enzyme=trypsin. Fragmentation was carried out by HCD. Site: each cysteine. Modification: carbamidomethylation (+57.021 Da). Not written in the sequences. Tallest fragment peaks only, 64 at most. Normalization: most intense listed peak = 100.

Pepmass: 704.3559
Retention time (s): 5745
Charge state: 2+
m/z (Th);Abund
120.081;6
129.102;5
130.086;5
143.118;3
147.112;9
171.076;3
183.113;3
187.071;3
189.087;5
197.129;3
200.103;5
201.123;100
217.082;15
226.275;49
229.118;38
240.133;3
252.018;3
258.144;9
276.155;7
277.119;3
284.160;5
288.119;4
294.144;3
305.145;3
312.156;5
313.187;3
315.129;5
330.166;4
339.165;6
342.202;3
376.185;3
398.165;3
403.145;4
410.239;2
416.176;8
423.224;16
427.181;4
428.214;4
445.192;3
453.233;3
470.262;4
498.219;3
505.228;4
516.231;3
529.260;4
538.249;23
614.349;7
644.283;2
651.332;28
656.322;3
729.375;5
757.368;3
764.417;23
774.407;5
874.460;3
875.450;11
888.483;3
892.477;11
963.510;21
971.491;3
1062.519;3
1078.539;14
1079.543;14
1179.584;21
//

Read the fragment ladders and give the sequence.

With a charge of 2+, the precursor at m/z 704.3559 amounts to 1406.697 Da as a neutral molecule.

y ions, from the C-terminus, starting at water plus a proton (19.018):
y1 147.112: +128.094 = K
y2 276.155: +129.043 = E
y3 423.224: +147.069 = F
y4 538.249: +115.025 = D
y5 651.332: +113.083 = L/I
y6 764.417: +113.085 = L/I
y7 892.477: +128.060 = Q
y8 963.510: +71.033 = A
y9 1078.539: +115.029 = D
y10 1179.584: +101.045 = T
What remains between the final y ion and the whole peptide (MH+)? 228.12 = a mass that would fit D + L/I, or E + V

b series, N-terminal end first, starting from the mass of a proton (1.007):
b2 229.118: +228.111 = a mass that would fit D + L/I, or E + V, or M + P
b3 330.166: +101.048 = T
b4 445.192: +115.026 = D
b5 516.231: +71.039 = A
b6 644.283: +128.052 = Q
b7 757.368: +113.085 = L/I

Sequence with mass gaps: [228.111 Da]TDAQLLDFEK. Leu and Ile weigh the same, so both are written L.

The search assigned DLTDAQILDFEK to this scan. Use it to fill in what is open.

Gap 228.111 -> DL (228.111)
Calculated mass 1406.693 Da; observed 1406.697 Da.

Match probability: 99%
What each peak is:
201.123 a2
229.118 b2
651.332 y5
538.249 y4
764.417 y6
963.510 y8
1179.584 y10
423.224 y3
217.082 int(TD)
1079.543 y9 13C
1078.539 y9
875.450 y7-NH3
892.477 y7
147.112 y1
258.144 y2-H2O
416.176 int(TDAQ)
276.155 y2
120.081 imm(F)
200.103 int(AQ)
729.375 a7
315.129 int(DAQ)
130.086 y1-NH3
129.102 y1-H2O
189.087 int(TD-CO)
312.156 b3-H2O
427.181 b4-H2O
428.214 int(DAQI)
330.166 b3
288.119 int(TDA)
505.228 int(LDFE)
470.262 int(QILD)
277.119 int(FE)
516.231 b5
187.071 int(DA)
874.460 y7-H2O
313.187 int(AQI)
376.185 int(LDF)
342.202 int(ILD)
445.192 b4
498.219 b5-H2O
757.368 b7
644.283 b6